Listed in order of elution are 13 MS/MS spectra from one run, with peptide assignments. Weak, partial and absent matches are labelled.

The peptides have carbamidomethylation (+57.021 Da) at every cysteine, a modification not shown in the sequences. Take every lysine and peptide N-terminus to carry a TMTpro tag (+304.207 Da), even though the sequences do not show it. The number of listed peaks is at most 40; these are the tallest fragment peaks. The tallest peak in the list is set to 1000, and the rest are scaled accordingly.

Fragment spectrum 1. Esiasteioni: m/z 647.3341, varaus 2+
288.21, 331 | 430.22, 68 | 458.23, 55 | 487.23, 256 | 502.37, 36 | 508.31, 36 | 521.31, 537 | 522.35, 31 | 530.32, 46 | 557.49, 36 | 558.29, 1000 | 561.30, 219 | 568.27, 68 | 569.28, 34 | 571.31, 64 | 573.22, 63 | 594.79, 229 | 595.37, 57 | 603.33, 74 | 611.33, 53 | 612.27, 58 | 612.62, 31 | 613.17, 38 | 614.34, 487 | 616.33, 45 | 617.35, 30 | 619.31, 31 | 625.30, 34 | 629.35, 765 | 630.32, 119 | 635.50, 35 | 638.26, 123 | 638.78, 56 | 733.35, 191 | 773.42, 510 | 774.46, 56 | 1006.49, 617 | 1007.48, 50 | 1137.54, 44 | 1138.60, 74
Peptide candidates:
#1 TDPDASDIR (high)
Mods: only the fixed ones | Precursor neutral mass: 1292.654 Da | Order not fixed by the main ion series: T1-D2, P3-D4, A5-D7, I8-R9
Fragment annotation: 1006.49 is b7, 521.31 is b2, 773.42 is y7, 288.21 is y2, 561.30 is y5, 733.35 is b4, 638.26 is parent-H2O²⁺, 774.46 is y7 iso1, 1007.48 is b7 iso1, 522.35 is b2 iso1

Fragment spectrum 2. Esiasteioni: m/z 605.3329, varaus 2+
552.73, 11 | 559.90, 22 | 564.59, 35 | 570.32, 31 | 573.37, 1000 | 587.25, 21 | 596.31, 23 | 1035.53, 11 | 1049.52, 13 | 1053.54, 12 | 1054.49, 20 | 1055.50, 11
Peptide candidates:
#1 M[+15.9949]ENAGLVR (low)
Precursor neutral mass: 1208.651 Da
Fragment annotation: 596.31 is parent-H2O²⁺, 1035.53 is b7

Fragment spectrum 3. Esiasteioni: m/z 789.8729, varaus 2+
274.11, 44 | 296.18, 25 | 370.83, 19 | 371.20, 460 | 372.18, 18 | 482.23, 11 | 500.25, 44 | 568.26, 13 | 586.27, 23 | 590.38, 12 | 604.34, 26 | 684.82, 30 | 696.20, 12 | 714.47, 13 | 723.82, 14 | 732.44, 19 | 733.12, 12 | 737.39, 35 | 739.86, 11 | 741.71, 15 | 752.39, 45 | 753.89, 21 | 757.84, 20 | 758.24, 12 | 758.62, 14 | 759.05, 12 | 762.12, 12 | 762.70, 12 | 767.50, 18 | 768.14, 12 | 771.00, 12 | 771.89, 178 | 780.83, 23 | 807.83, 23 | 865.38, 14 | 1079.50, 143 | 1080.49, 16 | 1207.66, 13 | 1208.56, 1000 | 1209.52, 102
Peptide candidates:
#1 NSQCADVEPPTG (high)
Mods: only the fixed ones | Precursor neutral mass: 1577.731 Da | Order not fixed by the main ion series: N1-V7, P10-G12
Fragment annotation: 1208.56 is b8, 371.20 is y4, 1079.50 is b7, 1209.52 is b8 iso1, 500.25 is y5, 274.11 is y3, 780.83 is parent-H2O²⁺, 372.18 is y4 iso1, 1080.49 is b7 iso1

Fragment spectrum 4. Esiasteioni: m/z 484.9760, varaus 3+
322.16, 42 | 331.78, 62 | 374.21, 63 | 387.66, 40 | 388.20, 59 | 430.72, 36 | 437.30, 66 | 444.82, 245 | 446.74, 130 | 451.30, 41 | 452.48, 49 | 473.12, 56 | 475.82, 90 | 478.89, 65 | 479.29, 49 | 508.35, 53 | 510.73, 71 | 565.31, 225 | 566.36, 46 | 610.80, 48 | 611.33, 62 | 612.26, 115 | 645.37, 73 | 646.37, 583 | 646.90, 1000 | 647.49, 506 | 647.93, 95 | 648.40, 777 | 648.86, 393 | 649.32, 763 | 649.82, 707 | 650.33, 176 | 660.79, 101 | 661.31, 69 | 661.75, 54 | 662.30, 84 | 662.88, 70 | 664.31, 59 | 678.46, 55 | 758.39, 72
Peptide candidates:
#1 RSNILGGK (high)
Mods: only the fixed ones | Precursor neutral mass: 1451.906 Da | Order not fixed by the main ion series: R1-N3
Fragment annotation: 444.82 is b5²⁺, 565.31 is y3, 662.30 is b3, 645.37 is b3-NH3, 678.46 is y4, 508.35 is y2, 566.36 is y3 iso1, 451.30 is y1

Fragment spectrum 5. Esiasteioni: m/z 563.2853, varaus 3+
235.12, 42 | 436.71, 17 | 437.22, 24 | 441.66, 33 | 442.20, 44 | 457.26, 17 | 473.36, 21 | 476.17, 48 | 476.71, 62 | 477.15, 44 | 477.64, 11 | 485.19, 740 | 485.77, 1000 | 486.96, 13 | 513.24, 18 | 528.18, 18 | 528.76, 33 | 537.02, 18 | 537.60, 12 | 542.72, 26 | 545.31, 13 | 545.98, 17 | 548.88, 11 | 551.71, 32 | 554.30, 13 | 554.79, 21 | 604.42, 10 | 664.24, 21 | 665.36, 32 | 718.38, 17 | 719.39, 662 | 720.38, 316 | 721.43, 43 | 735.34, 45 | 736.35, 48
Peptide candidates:
#1 GIEDPHAYYYR (very high)
Mods: only the fixed ones | Precursor neutral mass: 1686.834 Da | Order not fixed by the main ion series: G1-E3, P5-H6, Y8-R11
Fragment annotation: 485.19 is y7²⁺, 719.39 is b4, 720.38 is b4 iso1, 735.34 is y5, 542.72 is y8²⁺, 664.24 is y4

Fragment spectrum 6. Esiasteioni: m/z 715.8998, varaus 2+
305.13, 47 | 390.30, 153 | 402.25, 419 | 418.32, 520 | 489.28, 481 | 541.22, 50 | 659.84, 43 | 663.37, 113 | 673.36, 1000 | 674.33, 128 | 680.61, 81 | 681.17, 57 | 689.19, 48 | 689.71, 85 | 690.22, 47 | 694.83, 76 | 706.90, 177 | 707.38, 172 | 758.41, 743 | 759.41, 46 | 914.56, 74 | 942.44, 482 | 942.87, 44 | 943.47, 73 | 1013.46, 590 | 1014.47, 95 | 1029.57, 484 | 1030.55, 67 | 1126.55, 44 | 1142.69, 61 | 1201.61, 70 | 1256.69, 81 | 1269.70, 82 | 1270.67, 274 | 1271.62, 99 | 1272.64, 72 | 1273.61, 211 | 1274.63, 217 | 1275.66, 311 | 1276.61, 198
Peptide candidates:
#1 IAPGDGVDLNR (very high)
Mods: only the fixed ones | Precursor neutral mass: 1429.785 Da | Order not fixed by the main ion series: P3-D5, G6-V7
Fragment annotation: 673.36 is y6, 758.41 is b5, 1013.46 is y10, 418.32 is b1, 1029.57 is b8, 942.44 is y9, 489.28 is b2, 402.25 is y3, 706.90 is parent-H2O²⁺, 390.30 is a1, 674.33 is y6 iso1, 1014.47 is y10 iso1, 1256.69 is b10, 914.56 is b7, 1030.55 is b8 iso1, 1142.69 is b9, 759.41 is b5 iso1

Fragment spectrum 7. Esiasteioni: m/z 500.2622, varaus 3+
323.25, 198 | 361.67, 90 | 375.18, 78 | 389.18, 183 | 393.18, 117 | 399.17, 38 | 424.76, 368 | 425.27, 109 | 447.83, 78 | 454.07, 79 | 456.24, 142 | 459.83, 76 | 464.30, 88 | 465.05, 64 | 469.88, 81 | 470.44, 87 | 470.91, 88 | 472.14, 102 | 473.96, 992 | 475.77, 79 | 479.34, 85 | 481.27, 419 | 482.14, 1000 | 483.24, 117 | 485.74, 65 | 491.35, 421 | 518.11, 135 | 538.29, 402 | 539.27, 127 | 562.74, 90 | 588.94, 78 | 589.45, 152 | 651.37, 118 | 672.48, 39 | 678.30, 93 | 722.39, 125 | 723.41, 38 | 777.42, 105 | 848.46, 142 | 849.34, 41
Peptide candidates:
#1 EDEVALYEAR (high)
Mods: only the fixed ones | Precursor neutral mass: 1497.765 Da | Order not fixed by the main ion series: E1-D2, E8-R10
Fragment annotation: 481.27 is b6²⁺, 538.29 is y4, 424.76 is b5²⁺, 848.46 is b5, 539.27 is y4 iso1, 722.39 is y6, 651.37 is y5, 777.42 is b4, 678.30 is b3, 361.67 is y6²⁺, 562.74 is b7²⁺, 475.77 is y8²⁺, 375.18 is y3, 849.34 is b5 iso1, 723.41 is y6 iso1

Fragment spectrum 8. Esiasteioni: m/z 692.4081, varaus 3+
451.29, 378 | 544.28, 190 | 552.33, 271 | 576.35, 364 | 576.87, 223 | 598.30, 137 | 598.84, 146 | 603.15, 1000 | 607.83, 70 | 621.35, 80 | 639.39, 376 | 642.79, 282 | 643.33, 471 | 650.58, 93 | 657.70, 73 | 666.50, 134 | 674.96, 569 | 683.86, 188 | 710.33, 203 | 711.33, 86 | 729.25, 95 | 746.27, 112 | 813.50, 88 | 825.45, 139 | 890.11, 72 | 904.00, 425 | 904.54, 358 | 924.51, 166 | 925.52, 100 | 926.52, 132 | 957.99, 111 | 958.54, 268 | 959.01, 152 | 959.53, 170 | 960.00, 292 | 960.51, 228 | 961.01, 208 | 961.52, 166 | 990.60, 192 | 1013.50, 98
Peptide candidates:
#1 LKEGDWTWK (high)
Mods: only the fixed ones | Precursor neutral mass: 2074.202 Da | Order not fixed by the main ion series: L1-D5, W6-W8
Fragment annotation: 451.29 is y1, 576.35 is b5²⁺, 924.51 is y4, 925.52 is y4 iso1

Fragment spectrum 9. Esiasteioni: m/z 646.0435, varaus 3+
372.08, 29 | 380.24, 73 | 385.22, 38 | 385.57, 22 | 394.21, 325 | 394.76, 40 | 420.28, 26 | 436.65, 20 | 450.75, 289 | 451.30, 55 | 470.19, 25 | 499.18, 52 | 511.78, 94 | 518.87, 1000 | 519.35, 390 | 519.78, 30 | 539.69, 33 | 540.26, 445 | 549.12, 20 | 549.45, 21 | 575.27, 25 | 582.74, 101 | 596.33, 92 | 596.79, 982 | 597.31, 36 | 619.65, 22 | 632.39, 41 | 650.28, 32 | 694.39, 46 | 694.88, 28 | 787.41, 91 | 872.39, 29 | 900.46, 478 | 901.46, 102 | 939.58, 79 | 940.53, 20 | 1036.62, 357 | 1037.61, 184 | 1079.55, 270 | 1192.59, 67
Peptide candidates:
#1 DETHLPPALLTGVLR (high)
Mods: only the fixed ones | Precursor neutral mass: 1935.109 Da | Order not fixed by the main ion series: P7-R15
Fragment annotation: 518.87 is y10²⁺, 900.46 is b5, 1036.62 is y10, 394.21 is b4²⁺, 450.75 is b5²⁺, 1037.61 is y10 iso1, 901.46 is b5 iso1, 787.41 is b4, 939.58 is y9, 499.18 is b6²⁺, 694.39 is y13²⁺, 632.39 is b3-H2O, 650.28 is b3, 420.28 is b1, 470.19 is y9²⁺, 575.27 is y11²⁺, 549.45 is b2, 940.53 is y9 iso1

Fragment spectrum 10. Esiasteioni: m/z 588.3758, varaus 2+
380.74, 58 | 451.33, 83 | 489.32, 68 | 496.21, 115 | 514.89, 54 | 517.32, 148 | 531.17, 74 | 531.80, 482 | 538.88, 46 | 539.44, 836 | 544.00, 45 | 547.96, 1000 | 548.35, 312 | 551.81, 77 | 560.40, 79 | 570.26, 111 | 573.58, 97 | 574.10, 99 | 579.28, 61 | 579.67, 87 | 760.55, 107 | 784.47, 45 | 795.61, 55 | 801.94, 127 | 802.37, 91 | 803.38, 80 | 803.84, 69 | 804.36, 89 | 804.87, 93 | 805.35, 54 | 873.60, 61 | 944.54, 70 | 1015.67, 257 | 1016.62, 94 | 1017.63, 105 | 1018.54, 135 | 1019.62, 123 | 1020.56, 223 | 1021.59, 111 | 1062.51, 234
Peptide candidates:
#1 SLLAALAGR (high)
Mods: only the fixed ones | Precursor neutral mass: 1174.737 Da | Order not fixed by the main ion series: L2-A5, G8-R9
Fragment annotation: 760.55 is b5, 579.67 is parent-H2O²⁺, 944.54 is b7, 873.60 is b6, 784.47 is y8

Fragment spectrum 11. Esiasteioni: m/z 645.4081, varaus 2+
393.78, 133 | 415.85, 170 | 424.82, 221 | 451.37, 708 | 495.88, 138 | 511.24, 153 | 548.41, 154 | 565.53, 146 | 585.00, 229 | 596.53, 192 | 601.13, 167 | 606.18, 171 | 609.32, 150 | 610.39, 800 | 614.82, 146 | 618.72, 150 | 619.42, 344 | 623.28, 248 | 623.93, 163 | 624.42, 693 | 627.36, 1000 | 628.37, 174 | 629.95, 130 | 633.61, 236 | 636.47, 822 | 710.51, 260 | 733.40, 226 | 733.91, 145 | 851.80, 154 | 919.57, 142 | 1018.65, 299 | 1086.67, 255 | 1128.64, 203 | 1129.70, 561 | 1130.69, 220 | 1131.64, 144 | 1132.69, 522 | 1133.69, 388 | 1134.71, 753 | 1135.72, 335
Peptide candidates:
#1 STLLSLVPR (high)
Mods: only the fixed ones | Precursor neutral mass: 1288.802 Da | Order not fixed by the main ion series: S1-L3, L4-L6, P8-R9
Fragment annotation: 636.47 is parent-H2O²⁺, 1018.65 is b7, 606.18 is b3, 919.57 is b6

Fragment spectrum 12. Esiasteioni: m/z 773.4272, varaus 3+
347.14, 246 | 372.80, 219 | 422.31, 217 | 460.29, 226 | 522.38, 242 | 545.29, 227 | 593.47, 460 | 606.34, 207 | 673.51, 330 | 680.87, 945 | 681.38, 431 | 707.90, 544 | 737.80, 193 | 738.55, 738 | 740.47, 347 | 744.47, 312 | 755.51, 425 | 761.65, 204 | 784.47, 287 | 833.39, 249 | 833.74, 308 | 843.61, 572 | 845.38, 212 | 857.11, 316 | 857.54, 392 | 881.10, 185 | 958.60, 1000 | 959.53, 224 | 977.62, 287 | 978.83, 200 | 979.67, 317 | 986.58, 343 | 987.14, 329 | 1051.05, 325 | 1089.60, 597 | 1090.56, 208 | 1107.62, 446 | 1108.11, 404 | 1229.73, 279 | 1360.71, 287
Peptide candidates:
#1 VGVLAVDPSSPFSGGALLGDR (high)
Mods: only the fixed ones | Precursor neutral mass: 2317.260 Da | Order not fixed by the main ion series: V1-L4, P8-S10, P11-F12, S13-L17, G19-R21
Fragment annotation: 958.60 is b7, 680.87 is y14²⁺, 738.55 is y15²⁺, 1089.60 is y11, 843.61 is b6, 740.47 is y8-H2O, 986.58 is b18²⁺, 673.51 is b4, 744.47 is b5, 977.62 is b18-H2O²⁺, 1360.71 is y14, 1229.73 is b10, 347.14 is y3, 545.29 is y11²⁺, 460.29 is y4, 959.53 is b7 iso1, 372.80 is b5²⁺, 422.31 is b6²⁺, 845.38 is y9, 1090.56 is y11 iso1, 606.34 is b10-H2O²⁺

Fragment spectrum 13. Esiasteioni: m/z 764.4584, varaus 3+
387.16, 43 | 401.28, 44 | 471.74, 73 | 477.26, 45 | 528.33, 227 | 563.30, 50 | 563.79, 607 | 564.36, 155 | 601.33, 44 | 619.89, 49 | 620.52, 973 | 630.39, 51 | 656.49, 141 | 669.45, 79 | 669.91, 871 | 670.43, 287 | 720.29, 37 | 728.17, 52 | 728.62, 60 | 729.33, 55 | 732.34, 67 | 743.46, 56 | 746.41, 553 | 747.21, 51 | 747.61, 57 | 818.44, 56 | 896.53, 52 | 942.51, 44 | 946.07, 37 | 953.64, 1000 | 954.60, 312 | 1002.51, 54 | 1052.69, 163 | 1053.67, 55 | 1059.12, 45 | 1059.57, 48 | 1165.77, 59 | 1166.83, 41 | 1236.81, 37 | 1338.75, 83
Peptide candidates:
#1 NTM[+15.9949]FGALALVPLSGVVLLR (high)
Mods: oxidation on M3 | Precursor neutral mass: 2290.353 Da | Order not fixed by the main ion series: N1-A6, P11-L12, G14-V15
Fragment annotation: 953.64 is y9, 620.52 is b9²⁺, 669.91 is b10²⁺, 563.79 is b8²⁺, 954.60 is y9 iso1, 528.33 is b7²⁺, 1052.69 is y10, 656.49 is y6, 1338.75 is b10, 1165.77 is y11, 818.44 is b13²⁺, 743.46 is y7, 1053.67 is y10 iso1, 1002.51 is b17²⁺, 896.53 is b15²⁺, 1059.12 is b18²⁺, 477.26 is y9²⁺, 401.28 is y3, 942.51 is b6, 1166.83 is y11 iso1, 946.07 is b16²⁺, 1236.81 is y12

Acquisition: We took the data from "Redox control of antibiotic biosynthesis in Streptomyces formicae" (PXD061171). The specimen is from Streptomyces formicae. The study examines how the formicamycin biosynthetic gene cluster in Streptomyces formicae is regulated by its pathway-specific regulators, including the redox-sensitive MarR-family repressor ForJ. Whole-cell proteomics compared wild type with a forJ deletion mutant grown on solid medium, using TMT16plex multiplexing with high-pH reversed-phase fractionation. The sample: material: whole-cell biomass; medium: SFM agar; time: 5 days growth. enzyme=trypsin. Spectra from Orbitrap Eclipse, fragmentation method CID. Fragments were measured at unit resolution, so match them within 0.5 m/z.